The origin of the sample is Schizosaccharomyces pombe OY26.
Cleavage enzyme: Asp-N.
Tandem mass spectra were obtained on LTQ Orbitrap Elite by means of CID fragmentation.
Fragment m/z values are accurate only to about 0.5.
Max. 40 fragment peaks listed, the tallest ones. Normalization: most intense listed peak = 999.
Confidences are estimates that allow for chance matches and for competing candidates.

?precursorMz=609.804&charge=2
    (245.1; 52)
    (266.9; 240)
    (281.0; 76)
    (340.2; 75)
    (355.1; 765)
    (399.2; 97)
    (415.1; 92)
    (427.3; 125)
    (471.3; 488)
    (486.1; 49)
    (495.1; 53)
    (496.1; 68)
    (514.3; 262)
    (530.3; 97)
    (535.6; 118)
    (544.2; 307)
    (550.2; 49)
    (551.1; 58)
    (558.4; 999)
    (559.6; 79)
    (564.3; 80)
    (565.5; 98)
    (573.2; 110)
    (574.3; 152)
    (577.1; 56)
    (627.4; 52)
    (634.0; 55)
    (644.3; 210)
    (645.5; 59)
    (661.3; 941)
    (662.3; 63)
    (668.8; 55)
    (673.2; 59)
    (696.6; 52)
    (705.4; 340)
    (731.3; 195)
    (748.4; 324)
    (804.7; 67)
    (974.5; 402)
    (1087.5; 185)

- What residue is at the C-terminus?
  L/I, leucine or isoleucine.

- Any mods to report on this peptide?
  No modifications to list.

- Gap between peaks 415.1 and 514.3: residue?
  The two peaks differ by 99.2; this matches valine (V), residue mass 99.1.

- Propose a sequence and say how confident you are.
  DQGNVFSPEIL
Conf.: 99%

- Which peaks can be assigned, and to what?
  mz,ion
245.1,y2
471.3,y4
558.4,y5
705.4,y6
415.1,b4
514.3,b5
661.3,b6
748.4,b7
974.5,b9
1087.5,b10
644.3,b6-17
731.3,b7-17
662.3,b6 M+1

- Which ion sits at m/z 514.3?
  The ion b5 gives the peak at m/z 514.3; it corresponds to the first 5 residues (DQGNV), charge 1+.

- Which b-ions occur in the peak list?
  b4, b5, b6, b7, b9 and b10.

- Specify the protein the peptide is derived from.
  Large ribosomal subunit protein uL10 (rpp0, O74864), residues 192 to 202.